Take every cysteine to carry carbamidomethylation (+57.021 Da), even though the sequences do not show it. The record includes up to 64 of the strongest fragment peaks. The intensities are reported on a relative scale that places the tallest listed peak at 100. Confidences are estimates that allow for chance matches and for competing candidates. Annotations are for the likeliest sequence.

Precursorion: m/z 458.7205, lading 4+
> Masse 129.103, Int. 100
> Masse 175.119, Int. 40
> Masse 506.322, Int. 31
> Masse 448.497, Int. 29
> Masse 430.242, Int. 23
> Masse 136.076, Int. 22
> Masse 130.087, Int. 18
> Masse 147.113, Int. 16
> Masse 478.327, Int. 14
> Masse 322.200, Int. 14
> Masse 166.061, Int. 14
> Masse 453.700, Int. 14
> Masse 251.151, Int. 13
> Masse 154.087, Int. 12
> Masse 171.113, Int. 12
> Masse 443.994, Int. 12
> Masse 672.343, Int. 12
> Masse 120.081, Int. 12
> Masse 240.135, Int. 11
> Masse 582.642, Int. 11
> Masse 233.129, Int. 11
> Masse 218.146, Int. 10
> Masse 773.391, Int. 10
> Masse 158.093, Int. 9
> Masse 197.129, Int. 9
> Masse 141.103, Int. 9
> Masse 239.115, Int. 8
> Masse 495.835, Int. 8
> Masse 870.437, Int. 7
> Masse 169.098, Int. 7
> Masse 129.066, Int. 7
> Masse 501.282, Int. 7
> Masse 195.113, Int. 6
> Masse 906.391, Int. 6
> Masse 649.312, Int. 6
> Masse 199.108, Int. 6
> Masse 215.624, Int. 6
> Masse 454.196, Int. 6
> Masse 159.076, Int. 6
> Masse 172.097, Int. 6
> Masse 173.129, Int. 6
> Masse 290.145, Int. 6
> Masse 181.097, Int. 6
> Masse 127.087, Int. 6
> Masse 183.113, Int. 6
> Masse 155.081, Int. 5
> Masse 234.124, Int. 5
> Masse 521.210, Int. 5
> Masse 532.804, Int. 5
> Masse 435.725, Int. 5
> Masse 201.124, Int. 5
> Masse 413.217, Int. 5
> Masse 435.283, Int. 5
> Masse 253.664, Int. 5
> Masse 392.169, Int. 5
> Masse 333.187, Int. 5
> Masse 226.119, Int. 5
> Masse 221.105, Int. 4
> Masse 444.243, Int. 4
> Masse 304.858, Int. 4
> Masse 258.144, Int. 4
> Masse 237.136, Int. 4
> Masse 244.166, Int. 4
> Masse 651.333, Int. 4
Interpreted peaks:
y1	175.119
y3	392.169
y4	521.210
y5	649.312
y7	906.391
y7++	453.700
b2	251.151
y1-NH3	158.093
imm(Y)	136.076
Interpretation: IHTGEKPYPCKECGR (probable, 90%)
Calculated mass: 1830.8505 Da | Error: +1.3 ppm | Explained intensity: 17% | Bonds covered: 6 of 14 | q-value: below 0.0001 | From protein: DNA-binding protein REPIN1 (REPIN1, Q9BWE0) | Position in protein: 285-299 | Species: Homo sapiens

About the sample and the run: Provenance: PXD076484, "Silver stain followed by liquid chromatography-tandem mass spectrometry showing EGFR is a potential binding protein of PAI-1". Sample origin: Homo sapiens. Peptides were generated by digestion with trypsin. Spectra from Q Exactive Plus, fragmentation method HCD.